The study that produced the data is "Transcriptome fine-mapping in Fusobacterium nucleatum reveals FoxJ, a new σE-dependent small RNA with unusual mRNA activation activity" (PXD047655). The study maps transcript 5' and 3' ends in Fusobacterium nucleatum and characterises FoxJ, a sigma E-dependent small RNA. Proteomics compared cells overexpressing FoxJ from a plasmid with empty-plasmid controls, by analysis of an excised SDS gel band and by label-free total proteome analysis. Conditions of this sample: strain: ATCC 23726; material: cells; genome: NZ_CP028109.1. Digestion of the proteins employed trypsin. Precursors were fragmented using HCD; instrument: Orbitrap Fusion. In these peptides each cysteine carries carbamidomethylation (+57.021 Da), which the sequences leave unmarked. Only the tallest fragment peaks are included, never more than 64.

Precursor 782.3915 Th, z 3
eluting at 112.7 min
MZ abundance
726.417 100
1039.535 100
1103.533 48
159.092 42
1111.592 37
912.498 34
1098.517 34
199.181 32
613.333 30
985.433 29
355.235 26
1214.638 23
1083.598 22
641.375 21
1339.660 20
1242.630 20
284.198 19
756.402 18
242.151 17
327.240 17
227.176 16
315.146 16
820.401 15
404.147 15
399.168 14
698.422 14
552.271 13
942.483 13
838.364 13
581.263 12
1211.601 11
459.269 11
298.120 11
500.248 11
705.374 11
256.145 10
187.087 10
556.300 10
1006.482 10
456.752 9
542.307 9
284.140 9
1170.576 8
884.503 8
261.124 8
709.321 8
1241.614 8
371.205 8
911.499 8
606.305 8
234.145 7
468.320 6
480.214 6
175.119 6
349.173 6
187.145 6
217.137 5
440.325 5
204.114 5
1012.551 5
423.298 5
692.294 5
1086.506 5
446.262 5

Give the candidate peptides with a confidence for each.
RVDEILWQAMPWDVM(+15.99)GGVAR
Assignment confidence: very strong, 99%

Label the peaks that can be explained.
726.417 is b6, 1039.535 is y10-CH4SO, 1103.533 is y10, 159.092 is imm(W), 1111.592 is b9, 912.498 is b7, 199.181 is int IL-CO, 613.333 is b5, 1214.638 is a10, 1083.598 is a9, 641.375 is y7-CH4SO, 1242.630 is b10, 756.402 is y8-CH4SO, 227.176 is int IL, 315.146 is int WQ, 820.401 is y8, 399.168 is int PWD, 698.422 is a6, 552.271 is y10++, 942.483 is y9-CH4SO, 459.269 is y5, 500.248 is b4, 705.374 is y7, 256.145 is int PW-CO, 556.300 is b9++, 1006.482 is y9, 456.752 is b7++, 542.307 is y6-CH4SO, 284.140 is int PW, 1170.576 is y11-CH4SO, 884.503 is a7, 1241.614 is y12-CH4SO, 371.205 is b3, 606.305 is y6, 175.119 is y1, 1086.506 is y10-NH3

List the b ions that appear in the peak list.
b3, b4, b5, b6, b7, b9 and b10.

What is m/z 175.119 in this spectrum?
You are looking at y1 at m/z 175.119, which corresponds to the last residue (R), charge 1+.